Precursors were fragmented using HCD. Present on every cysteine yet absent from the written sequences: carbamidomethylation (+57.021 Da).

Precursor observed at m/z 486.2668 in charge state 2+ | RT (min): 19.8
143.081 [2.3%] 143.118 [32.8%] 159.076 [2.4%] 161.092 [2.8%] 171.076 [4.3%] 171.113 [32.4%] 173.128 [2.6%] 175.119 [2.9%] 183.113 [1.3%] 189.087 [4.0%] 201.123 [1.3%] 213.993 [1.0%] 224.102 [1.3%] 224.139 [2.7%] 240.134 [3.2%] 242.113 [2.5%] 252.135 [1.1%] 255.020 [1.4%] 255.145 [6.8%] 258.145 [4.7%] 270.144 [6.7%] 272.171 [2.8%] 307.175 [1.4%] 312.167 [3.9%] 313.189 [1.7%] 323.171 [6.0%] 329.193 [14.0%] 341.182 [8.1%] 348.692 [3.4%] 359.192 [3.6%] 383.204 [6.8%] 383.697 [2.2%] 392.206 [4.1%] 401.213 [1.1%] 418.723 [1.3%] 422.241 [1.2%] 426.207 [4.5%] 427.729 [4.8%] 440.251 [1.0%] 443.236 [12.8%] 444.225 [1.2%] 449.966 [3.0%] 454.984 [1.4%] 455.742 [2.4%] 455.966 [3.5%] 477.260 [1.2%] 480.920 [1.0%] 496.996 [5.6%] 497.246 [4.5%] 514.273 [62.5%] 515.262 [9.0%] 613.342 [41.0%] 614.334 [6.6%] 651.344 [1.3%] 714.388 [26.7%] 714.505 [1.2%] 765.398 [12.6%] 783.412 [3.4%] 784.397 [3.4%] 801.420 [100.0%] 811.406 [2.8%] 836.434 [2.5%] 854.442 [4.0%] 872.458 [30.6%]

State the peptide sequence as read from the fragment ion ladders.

Given a precursor m/z of 486.2668 and a charge of 2+, the neutral mass equals 970.519 Da.

y ions read from the C-terminal end; the starting point is water plus a proton (19.018):
y1 175.119: +156.101 = R
y2 272.171: +97.052 = P
y3 329.193: +57.022 = G
y4 443.236: +114.043 = N
y5 514.273: +71.037 = A
y6 613.342: +99.069 = V
y7 714.388: +101.046 = T
y8 801.420: +87.032 = S
y9 872.458: +71.038 = A
Remaining mass between the last y ion and MH+: 99.07 = V

b ladder, starting at 1.007 for a proton, read from the N-terminus:
b2 171.113: +170.106 = a gap consistent with A + V, or G + L/I
b3 258.145: +87.032 = S
b4 359.192: +101.047 = T

matched_peptide = VASTVANGPR; calculated_mass = 970.520 Da.

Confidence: 99%
Assignments: 143.118 a_2 | 159.076 internal AS | 161.092 internal ST-28 | 171.076 internal ST-18 | 171.113 b_2 | 173.128 internal TV-28 | 175.119 y_1 | 183.113 internal TV-18 | 189.087 internal ST | 201.123 internal TV | 240.134 b_3-18 | 255.145 y_2-17 | 258.145 b_3 | 272.171 y_2 | 307.175 y_6^2 | 312.167 y_3-17 | 329.193 y_3 | 341.182 b_4-18 | 348.692 y_7-18^2 | 359.192 b_4 | 392.206 y_8-18^2 | 401.213 y_8^2 | 426.207 y_4-17 | 427.729 y_9-18^2 | 440.251 b_5-18 | 443.236 y_4 | 477.260 prec-18^2 | 497.246 y_5-17 | 514.273 y_5 | 613.342 y_6 | 714.388 y_7 | 783.412 y_8-18 | 784.397 y_8-17 | 801.420 y_8 | 854.442 y_9-18 | 872.458 y_9